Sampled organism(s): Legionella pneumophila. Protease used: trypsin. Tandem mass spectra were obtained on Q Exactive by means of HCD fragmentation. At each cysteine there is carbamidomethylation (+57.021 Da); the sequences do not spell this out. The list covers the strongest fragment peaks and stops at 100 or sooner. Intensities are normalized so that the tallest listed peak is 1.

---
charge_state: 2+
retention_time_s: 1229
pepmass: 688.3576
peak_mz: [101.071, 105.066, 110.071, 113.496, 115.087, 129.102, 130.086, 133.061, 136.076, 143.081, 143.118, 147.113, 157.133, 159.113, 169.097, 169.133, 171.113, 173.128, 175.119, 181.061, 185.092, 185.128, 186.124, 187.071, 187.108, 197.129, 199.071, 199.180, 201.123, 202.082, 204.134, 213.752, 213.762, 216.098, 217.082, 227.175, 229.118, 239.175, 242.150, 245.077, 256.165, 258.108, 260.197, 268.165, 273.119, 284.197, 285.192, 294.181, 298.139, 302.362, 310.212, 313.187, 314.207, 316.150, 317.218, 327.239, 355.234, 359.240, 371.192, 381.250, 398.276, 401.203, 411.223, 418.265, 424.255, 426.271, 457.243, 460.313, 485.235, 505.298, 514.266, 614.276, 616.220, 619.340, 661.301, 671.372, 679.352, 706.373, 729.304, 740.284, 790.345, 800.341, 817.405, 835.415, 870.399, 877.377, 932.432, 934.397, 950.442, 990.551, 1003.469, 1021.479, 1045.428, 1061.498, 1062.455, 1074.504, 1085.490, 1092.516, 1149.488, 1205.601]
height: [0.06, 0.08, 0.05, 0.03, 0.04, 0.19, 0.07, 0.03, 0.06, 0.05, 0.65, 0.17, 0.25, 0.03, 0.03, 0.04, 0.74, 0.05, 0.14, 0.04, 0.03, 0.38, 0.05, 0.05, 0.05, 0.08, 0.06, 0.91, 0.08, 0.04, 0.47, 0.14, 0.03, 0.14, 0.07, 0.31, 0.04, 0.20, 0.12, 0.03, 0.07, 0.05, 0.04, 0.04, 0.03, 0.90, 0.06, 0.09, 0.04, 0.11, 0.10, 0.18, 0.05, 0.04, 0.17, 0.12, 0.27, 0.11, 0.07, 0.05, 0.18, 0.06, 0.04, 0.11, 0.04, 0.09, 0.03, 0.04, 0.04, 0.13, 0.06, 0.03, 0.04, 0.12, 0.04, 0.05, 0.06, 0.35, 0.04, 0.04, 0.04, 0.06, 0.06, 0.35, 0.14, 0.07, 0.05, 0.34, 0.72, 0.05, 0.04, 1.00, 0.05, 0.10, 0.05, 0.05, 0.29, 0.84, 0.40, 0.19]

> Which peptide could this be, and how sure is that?
GILAADESNSTIGK (0.99)

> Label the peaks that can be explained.
mz,ion
115.09,internal-AA-CO
129.10,y1-H2O
130.09,y1-NH3
143.08,internal-AA
143.12,a2
147.11,y1
157.13,internal-LA-CO
171.11,b2
185.13,internal-LA
186.12,y2-H2O
187.07,internal-AD
187.11,y2-NH3
199.07,internal-ES-H2O
199.18,internal-IL-CO
202.08,internal-SN
204.13,y2
217.08,internal-ES
227.18,internal-IL
245.08,internal-DE
256.17,internal-LAA
258.11,internal-AAD
284.20,b3
317.22,y3
327.24,a4
355.23,b4
371.19,internal-LAAD
398.28,a5
418.27,y4
426.27,b5
505.30,y5
619.34,y6
679.35,precursor-H2O(2+)
706.37,y7
817.41,y8-H2O
835.42,y8
932.43,y9-H2O
950.44,y9
1003.47,y10-H2O
1021.48,y10
1074.50,y11-H2O
1092.52,y11
1205.60,y12

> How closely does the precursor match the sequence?
The m/z should be 688.3568 in theory, so the error is +1.1 ppm.

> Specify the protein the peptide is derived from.
Probable fructose-bisphosphate aldolase class 1 (fda, A0A378KD26), residues 19 to 32 (other genes whose proteins hold it: 4).